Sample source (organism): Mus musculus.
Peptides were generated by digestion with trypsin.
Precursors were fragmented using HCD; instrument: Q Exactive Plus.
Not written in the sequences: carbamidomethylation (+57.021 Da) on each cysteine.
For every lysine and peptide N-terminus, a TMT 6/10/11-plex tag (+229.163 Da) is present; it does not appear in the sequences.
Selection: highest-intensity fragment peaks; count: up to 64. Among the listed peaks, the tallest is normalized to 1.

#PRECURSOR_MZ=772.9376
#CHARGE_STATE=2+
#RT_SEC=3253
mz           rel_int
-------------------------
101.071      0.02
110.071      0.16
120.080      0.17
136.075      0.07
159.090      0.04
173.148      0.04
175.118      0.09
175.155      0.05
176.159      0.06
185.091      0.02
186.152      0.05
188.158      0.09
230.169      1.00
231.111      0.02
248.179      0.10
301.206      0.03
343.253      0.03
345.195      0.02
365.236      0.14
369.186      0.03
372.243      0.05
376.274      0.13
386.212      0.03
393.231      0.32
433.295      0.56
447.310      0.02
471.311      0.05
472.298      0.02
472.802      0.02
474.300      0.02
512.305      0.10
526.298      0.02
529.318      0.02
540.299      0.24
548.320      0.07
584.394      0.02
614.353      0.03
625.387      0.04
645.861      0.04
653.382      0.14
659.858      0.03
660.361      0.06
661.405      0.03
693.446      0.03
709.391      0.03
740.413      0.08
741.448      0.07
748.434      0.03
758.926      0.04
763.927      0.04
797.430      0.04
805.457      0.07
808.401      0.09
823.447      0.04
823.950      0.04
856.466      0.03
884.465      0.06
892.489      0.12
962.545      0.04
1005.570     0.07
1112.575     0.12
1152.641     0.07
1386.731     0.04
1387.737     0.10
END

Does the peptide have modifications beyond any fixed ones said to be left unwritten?
The answer is no.

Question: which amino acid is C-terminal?
Lysine [K].

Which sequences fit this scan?
  YFLSGSLDGK | 99%

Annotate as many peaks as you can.
- 120.080: imm F
- 136.075: imm Y
- 230.169: cleaved tag
- 365.236: a1
- 376.274: y1
- 393.231: b1
- 433.295: y2
- 512.305: a2
- 540.299: b2
- 548.320: y3
- 625.387: a3
- 653.382: b3
- 661.405: y4
- 740.413: b4
- 748.434: y5
- 763.927: parent-H2O(2+)
- 797.430: b5
- 805.457: y6
- 856.466: a6
- 884.465: b6
- 892.489: y7
- 1005.570: y8
- 1112.575: b8
- 1152.641: y9